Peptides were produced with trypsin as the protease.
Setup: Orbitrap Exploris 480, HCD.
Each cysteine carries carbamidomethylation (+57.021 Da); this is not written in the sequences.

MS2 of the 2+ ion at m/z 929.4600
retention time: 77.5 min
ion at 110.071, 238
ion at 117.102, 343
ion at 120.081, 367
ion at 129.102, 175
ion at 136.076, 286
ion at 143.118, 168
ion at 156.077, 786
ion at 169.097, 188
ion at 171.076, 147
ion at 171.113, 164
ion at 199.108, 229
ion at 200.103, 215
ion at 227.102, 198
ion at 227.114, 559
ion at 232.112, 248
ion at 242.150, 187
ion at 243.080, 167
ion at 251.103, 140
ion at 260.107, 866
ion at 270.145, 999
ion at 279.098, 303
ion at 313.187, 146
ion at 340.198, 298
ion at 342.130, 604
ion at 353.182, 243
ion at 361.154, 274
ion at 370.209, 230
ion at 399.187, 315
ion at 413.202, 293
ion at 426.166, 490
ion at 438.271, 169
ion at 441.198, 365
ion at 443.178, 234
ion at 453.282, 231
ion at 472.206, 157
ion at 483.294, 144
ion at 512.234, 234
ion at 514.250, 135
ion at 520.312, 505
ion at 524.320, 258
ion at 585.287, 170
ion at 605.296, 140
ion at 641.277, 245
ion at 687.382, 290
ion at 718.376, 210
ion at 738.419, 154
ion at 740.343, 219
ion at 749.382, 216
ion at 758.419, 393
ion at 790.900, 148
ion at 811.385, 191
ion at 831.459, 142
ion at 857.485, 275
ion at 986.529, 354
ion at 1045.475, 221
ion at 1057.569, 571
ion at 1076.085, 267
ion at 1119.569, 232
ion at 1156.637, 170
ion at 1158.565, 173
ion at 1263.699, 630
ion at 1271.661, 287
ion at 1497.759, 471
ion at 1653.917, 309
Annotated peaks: y1 (156.077), y2 (227.114), y3 (340.198), y4 (453.282), y5 (524.320), y6 (687.382), y7 (758.419), y8 (857.485), y9 (986.529), y10 (1057.569), y11 (1156.637), y12 (1271.661), y14 (1497.759), y14(2+) (749.382), b2 (260.107), b3 (361.154), y15-H2O(2+) (790.900), a2 (232.112), int. PED (342.130), int. PEDV (441.198), int. TPED (443.178), int. PEDVA (512.234), int. PEDVAE (641.277), immonium H (110.071), immonium Y (136.076)
Assignment: VCTPEDVAEVAYALIAH [99%]
Modified residues: only the fixed ones; Error: +4.1 ppm; Matched intensity: 47%; Bonds covered: 14 of 16; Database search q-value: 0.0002; Neutral mass: 1856.905 Da; Termini: one end was not made by the enzyme